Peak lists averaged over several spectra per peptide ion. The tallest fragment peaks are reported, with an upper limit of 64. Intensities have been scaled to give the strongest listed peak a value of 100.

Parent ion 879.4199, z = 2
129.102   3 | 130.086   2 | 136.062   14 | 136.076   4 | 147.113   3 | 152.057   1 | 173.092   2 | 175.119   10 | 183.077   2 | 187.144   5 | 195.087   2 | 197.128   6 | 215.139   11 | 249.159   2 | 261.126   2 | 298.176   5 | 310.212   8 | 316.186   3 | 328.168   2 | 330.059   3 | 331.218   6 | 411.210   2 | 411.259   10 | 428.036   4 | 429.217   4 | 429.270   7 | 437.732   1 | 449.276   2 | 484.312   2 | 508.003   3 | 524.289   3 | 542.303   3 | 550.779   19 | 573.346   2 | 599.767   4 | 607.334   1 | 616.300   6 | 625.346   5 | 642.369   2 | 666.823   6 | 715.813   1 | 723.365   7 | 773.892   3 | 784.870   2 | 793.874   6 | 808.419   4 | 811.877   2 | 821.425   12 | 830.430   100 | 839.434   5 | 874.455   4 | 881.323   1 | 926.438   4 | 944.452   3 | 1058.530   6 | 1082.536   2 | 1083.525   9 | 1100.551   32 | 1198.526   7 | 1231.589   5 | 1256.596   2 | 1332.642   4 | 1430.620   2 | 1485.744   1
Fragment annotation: 175.119 = y1+, 331.218 = y2+, 573.346 = y4+, 1198.526 = y9+, 599.767 = y9++, 1430.620 = y11+, 715.813 = y11++, 215.139 = b2+, 429.270 = b4+, 642.369 = y5-H3PO4+, 874.455 = y7-H3PO4+, 437.732 = y7-H3PO4++, 1100.551 = y9-H3PO4+, 550.779 = y9-H3PO4++, 1231.589 = y10-H3PO4+, 616.300 = y10-H3PO4++, 1332.642 = y11-H3PO4+, 666.823 = y11-H3PO4++, 723.365 = y12-H3PO4++, 773.892 = y13-H3PO4++, 197.128 = b2-H2O+, 310.212 = b3-H2O+, 411.259 = b4-H2O+, 542.303 = b5-H2O+, 1485.744 = b13-H3PO4+, 187.144 = a2+, 830.430 = precursor-H3PO4++, 298.176 = int(TLT-H2O), 316.186 = int(TLT)
ID: LTLTMPETMS(ph)IERR
Probability: 85%
Competing matches: LTLTMPET(ph)MSIERR, probability 15%
The fragments leave the site open.
PTMs: phosphorylation on S10
Molecular formula: C70H125N20O26PS2
Monoisotopic mass: 1756.8253 Da
Share of listed intensity explained: 69%

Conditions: Sampled organism(s): Escherichia coli. These are HCD spectra.